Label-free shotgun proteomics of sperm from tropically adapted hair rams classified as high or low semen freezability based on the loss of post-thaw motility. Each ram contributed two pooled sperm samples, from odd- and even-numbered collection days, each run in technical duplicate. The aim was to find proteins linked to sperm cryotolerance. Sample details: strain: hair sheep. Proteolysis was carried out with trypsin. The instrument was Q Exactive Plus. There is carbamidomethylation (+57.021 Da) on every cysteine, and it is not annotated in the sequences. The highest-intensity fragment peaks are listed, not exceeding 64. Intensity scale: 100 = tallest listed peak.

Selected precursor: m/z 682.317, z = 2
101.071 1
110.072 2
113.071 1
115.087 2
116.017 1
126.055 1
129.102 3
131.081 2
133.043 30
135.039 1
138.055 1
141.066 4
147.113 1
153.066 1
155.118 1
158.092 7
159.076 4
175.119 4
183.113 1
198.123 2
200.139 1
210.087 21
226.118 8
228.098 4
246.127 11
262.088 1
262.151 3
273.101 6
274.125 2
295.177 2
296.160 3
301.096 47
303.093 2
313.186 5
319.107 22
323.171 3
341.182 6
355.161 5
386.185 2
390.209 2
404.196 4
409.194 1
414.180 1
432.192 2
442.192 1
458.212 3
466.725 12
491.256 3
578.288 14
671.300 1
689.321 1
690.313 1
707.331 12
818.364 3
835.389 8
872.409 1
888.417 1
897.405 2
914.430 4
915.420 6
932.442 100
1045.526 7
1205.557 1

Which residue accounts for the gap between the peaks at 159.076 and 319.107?
gap=160.031; residue=cysteine (C) with carbamidomethylation; residue mass=160.031

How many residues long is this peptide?
Residues: 12.

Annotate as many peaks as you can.
ion	m/z
y1 +R	175.119
y2 +S	262.151
y3 +Q	390.209
y4 +T	491.256
y5 +S	578.288
y6 +E	707.331
y7 +Q	835.389
y8 +P	932.442
y8^2	466.725
y9 +L	1045.526
y10 +C	1205.557
b2 +GT	159.076
b3 +C	319.107
b4 +L	432.192
y1-NH3	158.092
y6-H2O	689.321
y7-NH3	818.364
y7-H2O^2	409.194
y8-H2O	914.430
y8-NH3	915.420
y8-NH3^2	458.212
b2-H2O	141.066
b3-H2O	301.096
b4-H2O	414.180
a2	131.081
a4	404.196
internal PQ-CO	198.123
internal PQ	226.118
internal TC	262.088
internal PQE	355.161
internal PQES	442.192
internal PQESTQ	671.300
Q immonium	101.071
C(cam) immonium	133.043

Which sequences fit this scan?
GTCLPQESTQSR
P(correct): 0.99

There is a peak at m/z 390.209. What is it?
The ion observed at m/z 390.209 is y3. It represents the last 3 residues (QSR), charge 1+.

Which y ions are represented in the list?
y1, y2, y3, y4, y5, y6, y7, y8, y9 and y10.

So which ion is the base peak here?
The peak at m/z 932.442 is y8: the last 8 residues (PQESTQSR), charge 1+.

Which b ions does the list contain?
b2, b3 and b4.